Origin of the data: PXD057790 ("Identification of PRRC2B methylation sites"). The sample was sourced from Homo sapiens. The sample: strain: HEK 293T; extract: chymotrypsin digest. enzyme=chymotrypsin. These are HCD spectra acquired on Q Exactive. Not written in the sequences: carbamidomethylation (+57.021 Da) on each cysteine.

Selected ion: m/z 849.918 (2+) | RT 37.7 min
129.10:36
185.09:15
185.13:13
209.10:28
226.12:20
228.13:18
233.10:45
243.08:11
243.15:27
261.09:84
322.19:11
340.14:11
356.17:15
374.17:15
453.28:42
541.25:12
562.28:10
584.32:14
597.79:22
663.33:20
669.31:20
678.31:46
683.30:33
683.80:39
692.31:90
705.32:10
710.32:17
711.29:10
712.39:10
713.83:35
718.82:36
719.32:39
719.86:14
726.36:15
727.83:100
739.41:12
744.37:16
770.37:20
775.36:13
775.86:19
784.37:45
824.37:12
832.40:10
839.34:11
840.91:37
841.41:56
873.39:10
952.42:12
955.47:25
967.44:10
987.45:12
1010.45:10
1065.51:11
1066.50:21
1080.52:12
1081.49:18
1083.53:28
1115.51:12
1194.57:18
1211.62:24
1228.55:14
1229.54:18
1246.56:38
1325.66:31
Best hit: EMINKQNEQMHALL (firm)
Formula: C71H119N21O23S2; Monoisotopic mass: 1697.8229 Da; Explained intensity: 73%; Bonds covered: 11 of 13; Protein: Eukaryotic translation initiation factor 3 subunit L (EIF3L, Q9Y262); Position in protein: 358-371; Species: Homo sapiens; Precursor neutral mass: 1697.821 Da; Order taken from the database: E1-M2, N7-E8
Assigned peaks:
129.10:36 ?
185.09:15 ?
185.13:13 internal-AL
209.10:28 internal-HA
226.12:20 ?
228.13:18 internal-IN
233.10:45 a2
243.08:11 b2-H2O
243.15:27 internal-NK
261.09:84 b2
322.19:11 internal-HAL
340.14:11 internal-MHA
356.17:15 b3-H2O
374.17:15 b3
453.28:42 y4
541.25:12 ?
562.28:10 ?
584.32:14 y5
597.79:22 ?
663.33:20 y11++
669.31:20 ?
678.31:46 ?
683.30:33 b11-H2O++
683.80:39 b11-NH3++
692.31:90 b11++
705.32:10 ?
710.32:17 ?
711.29:10 ?
712.39:10 y6
713.83:35 ?
718.82:36 b12-H2O++
719.32:39 b12-NH3++
719.86:14 ?
726.36:15 b6-H2O
727.83:100 b12++
739.41:12 ?
744.37:16 b6
770.37:20 ?
775.36:13 b13-H2O++
775.86:19 b13-NH3++
784.37:45 b13++
824.37:12 ?
832.40:10 ?
839.34:11 ?
840.91:37 precursor-H2O++
841.41:56 precursor-H2O++ iso1
873.39:10 ?
952.42:12 ?
955.47:25 y8
967.44:10 ?
987.45:12 b8
1010.45:10 ?
1065.51:11 y9-H2O
1066.50:21 y9-NH3
1080.52:12 ?
1081.49:18 ?
1083.53:28 y9
1115.51:12 b9
1194.57:18 ?
1211.62:24 y10
1228.55:14 b10-H2O
1229.54:18 b10-NH3
1246.56:38 b10
1325.66:31 y11